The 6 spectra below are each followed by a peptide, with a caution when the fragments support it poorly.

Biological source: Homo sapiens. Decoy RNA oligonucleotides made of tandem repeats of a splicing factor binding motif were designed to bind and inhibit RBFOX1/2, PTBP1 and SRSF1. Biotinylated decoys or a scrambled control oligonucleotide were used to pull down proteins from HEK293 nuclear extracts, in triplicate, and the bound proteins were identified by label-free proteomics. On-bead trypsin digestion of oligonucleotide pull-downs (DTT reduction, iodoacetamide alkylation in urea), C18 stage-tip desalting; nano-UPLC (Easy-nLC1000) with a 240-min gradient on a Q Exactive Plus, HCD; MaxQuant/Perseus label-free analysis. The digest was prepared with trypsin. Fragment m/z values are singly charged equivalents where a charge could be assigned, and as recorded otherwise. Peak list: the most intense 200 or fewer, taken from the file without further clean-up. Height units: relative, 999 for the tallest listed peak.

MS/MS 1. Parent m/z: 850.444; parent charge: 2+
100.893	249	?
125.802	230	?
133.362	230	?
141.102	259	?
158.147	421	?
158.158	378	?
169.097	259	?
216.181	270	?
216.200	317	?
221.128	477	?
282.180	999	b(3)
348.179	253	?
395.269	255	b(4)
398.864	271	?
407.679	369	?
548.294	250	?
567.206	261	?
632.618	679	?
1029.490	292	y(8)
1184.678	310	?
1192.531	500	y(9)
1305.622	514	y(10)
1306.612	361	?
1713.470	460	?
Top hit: IPAILYLC[Carbamidomethyl]YTDVMK
Confidence: good
Modifications: carbamidomethylation on C8; Chemical formula: C79H126N16O21S2; Calculated mass: 1698.8725 Da; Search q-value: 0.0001; From protein: Proteasome assembly chaperone 1 (PSMG1, O95456); Protein's organism: Homo sapiens; Residues whose order the peaks leave open: I1-A3, L7-K14

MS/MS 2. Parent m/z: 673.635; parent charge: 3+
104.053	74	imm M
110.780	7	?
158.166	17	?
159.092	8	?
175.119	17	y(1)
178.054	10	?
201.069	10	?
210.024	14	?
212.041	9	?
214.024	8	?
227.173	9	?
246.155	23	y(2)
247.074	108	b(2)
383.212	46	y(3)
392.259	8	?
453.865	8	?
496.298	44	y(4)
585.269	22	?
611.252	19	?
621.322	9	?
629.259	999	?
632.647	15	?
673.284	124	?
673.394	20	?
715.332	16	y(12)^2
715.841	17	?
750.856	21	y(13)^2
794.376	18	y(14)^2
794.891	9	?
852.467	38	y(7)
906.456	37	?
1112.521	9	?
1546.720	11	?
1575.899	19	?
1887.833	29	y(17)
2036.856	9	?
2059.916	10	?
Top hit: MDANSATSEEMNEIIHAR
Confidence: firm
Modifications: none; Chemical formula: C80H131N25O32S2; Calculated mass: 2017.8833 Da; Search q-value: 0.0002; From protein: Origin recognition complex subunit 3 (ORC3, Q9UBD5); Protein's organism: Homo sapiens; Residues whose order the peaks leave open: A3-N4, T7-M11, N12-I14

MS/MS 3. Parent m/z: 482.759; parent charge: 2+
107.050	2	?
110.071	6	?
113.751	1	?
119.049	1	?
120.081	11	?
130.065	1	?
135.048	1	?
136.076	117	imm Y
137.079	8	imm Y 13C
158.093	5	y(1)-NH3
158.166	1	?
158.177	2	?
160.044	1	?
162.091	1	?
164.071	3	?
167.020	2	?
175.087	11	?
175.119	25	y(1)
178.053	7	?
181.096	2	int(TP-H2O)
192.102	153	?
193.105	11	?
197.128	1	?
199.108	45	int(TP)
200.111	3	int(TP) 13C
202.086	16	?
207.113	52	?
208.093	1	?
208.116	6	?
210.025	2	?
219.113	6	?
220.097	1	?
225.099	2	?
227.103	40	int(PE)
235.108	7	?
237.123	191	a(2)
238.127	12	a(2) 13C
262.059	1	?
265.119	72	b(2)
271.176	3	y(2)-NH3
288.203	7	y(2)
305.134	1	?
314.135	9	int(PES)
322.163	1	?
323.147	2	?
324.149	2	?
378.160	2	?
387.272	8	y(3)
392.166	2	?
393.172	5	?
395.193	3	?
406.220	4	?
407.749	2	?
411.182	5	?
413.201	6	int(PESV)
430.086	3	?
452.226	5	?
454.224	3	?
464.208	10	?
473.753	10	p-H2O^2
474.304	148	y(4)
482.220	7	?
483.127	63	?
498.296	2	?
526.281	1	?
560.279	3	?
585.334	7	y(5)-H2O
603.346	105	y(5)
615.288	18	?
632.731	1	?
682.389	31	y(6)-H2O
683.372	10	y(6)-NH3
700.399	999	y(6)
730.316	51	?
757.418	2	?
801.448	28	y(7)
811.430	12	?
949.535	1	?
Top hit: YTPESVLR
Confidence: firm
Modifications: none; Chemical formula: C43H69N11O14; Calculated mass: 963.5025 Da; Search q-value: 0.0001; From protein: RNA-binding protein 45 (RBM45, Q8IUH3); Protein's organism: Homo sapiens; Residues whose order the peaks leave open: none

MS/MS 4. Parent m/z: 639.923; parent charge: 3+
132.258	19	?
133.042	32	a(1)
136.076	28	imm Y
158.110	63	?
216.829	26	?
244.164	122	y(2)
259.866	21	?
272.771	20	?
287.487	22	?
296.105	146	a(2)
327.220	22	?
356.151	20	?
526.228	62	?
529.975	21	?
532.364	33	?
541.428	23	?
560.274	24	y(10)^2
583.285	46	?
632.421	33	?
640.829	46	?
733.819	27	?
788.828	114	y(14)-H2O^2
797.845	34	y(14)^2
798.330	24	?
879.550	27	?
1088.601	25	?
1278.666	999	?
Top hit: C[Carbamidomethyl]YEC[Carbamidomethyl]GESGHLSYAC[Carbamidomethyl]PK
Confidence: tentative

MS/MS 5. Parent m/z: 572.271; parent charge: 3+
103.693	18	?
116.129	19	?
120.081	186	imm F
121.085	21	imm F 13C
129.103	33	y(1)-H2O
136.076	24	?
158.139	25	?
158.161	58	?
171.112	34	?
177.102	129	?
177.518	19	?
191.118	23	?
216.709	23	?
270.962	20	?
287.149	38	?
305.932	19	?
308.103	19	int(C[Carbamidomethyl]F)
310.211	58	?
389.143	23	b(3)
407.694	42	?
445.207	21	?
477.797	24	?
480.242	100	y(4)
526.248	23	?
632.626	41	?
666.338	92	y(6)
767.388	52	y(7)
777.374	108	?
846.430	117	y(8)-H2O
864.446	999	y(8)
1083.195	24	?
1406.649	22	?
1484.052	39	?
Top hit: IDC[Carbamidomethyl]FSEVPTSVFGEK
Confidence: good
Modifications: carbamidomethylation on C3; Chemical formula: C76H115N17O26S; Calculated mass: 1713.7920 Da; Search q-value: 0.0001; From protein: Nucleolar protein 56 (NOP56, O00567); Protein's organism: Homo sapiens; Residues whose order the peaks leave open: I1-C3, F4-V7, S10-V11, F12-K15

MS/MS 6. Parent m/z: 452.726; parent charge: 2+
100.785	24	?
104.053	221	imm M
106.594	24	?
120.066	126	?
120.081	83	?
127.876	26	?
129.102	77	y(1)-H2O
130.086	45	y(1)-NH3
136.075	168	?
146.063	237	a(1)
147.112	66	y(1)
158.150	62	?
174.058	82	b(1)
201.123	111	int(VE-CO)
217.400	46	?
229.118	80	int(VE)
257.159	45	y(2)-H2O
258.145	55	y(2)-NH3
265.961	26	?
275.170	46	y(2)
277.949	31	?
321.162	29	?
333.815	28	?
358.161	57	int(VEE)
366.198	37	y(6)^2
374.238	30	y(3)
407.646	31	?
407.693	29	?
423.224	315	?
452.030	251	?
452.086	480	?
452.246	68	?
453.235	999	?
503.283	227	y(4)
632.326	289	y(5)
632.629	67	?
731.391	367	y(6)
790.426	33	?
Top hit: [Acetyl]-MVEEVQK
Confidence: firm
Modifications: acetylation on the N-terminus; Chemical formula: C38H65N9O14S; Calculated mass: 903.4372 Da; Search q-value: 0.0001; From protein: Pleiotropic regulator 1 (PLRG1, O43660); Protein's organism: Homo sapiens; Residues whose order the peaks leave open: none